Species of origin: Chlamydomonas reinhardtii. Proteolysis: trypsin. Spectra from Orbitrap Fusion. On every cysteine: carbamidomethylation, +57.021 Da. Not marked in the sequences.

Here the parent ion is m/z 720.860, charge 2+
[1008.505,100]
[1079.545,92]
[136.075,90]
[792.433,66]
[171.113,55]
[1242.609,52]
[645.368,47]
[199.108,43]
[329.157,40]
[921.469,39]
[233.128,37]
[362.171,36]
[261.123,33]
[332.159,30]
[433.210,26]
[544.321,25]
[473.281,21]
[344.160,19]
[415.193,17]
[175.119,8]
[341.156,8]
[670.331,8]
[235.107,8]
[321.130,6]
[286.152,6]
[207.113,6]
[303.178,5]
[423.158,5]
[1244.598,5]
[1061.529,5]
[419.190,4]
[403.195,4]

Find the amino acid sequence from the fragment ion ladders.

With m/z 720.860 and charge 2+, the precursor has a neutral mass of 1439.705 Da.

Take water plus a proton (19.018) as the start and read the y series from the C-terminus:
y1 175.119: +156.101 = R
y2 303.178: +128.059 = Q
y4 473.281: +170.103 = tentatively A + V, or G + L/I, order unknown
y5 544.321: +71.040 = A
y6 645.368: +101.047 = T
y7 792.433: +147.065 = F
y8 921.469: +129.036 = E
y9 1008.505: +87.036 = S
y10 1079.545: +71.040 = A
y11 1242.609: +163.064 = Y
Last y -> MH+ (whole peptide): 198.10 = tentatively P + T, order unknown

b ions in order from the N-terminus, measured from a proton (1.007):
b2 199.108: +198.101 = tentatively P + T, order unknown
b3 362.171: +163.063 = Y
b4 433.210: +71.039 = A

Together the steps give <198.101>YASEFTA<170.103>QR, with each open stretch written as its mass.

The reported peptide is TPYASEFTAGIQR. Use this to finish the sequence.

- TP: calculated 198.100, observed 198.101
- GI: calculated 170.106, observed 170.103
The peptide's calculated mass is 1439.704 Da.

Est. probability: 99%
Interpreted peaks: 175.119 [y1]; 303.178 [y2]; 473.281 [y4]; 544.321 [y5]; 645.368 [y6]; 792.433 [y7]; 921.469 [y8]; 1008.505 [y9]; 1079.545 [y10]; 1242.609 [y11]; 670.331 [y12++]; 199.108 [b2]; 362.171 [b3]; 433.210 [b4]; 286.152 [y2-NH3]; 1061.529 [y10-H2O]; 344.160 [b3-H2O]; 415.193 [b4-H2O]; 171.113 [a2]; 207.113 [int. YA-CO]; 233.128 [int. PY-CO]; 235.107 [int. YA]; 261.123 [int. PY]; 332.159 [int. PYA]; 419.190 [int. PYAS]; 136.075 [immonium Y]